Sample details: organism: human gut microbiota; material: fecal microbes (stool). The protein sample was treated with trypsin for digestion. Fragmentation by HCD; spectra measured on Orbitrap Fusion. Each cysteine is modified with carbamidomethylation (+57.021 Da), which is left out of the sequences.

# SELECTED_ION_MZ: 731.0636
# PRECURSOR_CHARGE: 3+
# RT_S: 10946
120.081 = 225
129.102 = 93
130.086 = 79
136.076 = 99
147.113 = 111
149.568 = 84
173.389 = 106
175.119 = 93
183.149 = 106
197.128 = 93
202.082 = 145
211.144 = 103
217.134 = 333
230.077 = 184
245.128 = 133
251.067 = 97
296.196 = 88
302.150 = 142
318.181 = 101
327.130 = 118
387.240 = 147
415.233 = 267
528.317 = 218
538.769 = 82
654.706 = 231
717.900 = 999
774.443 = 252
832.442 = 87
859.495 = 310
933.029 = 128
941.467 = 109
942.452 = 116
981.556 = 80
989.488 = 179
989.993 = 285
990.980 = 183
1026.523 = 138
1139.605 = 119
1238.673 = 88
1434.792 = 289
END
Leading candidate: no confident match
Precursor neutral mass: 2190.169 Da